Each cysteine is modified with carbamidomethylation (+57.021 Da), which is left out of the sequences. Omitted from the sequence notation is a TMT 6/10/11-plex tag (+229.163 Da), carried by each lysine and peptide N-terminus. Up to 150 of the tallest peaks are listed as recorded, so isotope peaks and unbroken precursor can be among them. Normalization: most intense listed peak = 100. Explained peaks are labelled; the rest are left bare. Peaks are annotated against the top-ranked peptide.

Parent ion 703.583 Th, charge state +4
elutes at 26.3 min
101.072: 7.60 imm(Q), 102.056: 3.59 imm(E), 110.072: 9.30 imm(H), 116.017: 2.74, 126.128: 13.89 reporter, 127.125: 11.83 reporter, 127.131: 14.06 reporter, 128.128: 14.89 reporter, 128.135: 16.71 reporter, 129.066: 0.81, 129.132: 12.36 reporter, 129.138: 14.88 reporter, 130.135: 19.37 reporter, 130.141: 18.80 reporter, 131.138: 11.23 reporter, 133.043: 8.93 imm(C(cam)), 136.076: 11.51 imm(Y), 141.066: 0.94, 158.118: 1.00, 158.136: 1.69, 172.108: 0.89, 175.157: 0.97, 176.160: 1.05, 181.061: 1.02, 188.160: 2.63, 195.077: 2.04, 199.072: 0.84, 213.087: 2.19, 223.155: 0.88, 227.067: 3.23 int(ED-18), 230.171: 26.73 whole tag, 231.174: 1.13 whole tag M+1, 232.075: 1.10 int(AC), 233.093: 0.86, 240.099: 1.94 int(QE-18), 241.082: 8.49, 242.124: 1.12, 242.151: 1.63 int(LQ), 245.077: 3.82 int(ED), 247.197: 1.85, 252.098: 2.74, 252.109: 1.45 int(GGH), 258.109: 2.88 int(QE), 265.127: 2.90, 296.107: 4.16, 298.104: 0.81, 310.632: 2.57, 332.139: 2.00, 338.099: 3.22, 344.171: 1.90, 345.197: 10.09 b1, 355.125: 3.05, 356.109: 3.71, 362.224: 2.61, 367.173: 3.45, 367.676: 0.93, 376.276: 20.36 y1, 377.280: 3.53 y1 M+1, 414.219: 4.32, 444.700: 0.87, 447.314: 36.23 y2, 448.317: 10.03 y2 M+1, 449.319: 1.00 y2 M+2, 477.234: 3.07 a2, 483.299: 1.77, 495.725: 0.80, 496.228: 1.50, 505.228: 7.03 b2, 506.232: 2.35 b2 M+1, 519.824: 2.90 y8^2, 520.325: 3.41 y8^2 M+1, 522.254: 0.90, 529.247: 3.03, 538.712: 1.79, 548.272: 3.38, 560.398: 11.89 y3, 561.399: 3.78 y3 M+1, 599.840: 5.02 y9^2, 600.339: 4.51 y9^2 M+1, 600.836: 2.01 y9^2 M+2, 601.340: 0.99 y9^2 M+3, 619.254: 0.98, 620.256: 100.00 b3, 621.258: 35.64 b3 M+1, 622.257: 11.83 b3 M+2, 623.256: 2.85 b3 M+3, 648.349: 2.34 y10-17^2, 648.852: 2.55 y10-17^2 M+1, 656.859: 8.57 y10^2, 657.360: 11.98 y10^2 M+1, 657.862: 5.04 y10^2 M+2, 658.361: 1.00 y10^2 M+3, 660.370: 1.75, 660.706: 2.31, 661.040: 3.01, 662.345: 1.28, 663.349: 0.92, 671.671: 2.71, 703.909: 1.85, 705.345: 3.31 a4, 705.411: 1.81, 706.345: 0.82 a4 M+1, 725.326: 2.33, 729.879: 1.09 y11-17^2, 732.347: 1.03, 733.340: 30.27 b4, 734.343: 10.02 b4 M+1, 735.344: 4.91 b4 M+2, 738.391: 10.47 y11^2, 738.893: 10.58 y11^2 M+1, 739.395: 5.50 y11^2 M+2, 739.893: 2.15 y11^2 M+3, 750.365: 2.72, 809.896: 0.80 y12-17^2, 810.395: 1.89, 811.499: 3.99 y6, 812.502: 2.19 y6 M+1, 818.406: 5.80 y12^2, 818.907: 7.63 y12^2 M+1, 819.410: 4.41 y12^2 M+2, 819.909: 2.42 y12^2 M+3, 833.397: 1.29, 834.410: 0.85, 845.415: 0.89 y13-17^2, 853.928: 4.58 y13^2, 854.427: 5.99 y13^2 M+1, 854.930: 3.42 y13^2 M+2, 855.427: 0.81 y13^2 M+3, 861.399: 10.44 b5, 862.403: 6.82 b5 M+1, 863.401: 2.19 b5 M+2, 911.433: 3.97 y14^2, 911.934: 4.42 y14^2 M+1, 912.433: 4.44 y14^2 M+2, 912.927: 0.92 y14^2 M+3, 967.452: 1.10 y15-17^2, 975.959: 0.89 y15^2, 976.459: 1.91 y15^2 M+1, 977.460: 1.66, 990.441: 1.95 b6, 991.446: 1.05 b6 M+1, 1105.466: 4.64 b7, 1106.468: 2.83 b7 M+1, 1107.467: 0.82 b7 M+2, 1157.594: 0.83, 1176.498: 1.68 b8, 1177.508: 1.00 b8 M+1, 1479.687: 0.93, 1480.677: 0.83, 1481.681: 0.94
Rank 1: DCDLQEDACYNCGR[+14.0157]GGHIAK
Confidence: fairly confident
Modifications: methylation on R14
Elemental formula: C109[13C]8H185N33[15N]2O39S3
Explained intensity: 86%
Backbone bonds with an ion: 16 of 19
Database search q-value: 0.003

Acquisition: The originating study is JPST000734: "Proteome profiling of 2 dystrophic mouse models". Taxon: Mus musculus. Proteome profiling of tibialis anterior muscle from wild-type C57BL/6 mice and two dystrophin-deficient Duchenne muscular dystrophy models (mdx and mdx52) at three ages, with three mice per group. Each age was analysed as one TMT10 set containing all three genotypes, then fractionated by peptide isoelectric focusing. The sample was digested using trypsin. Instrument: Q Exactive, HCD.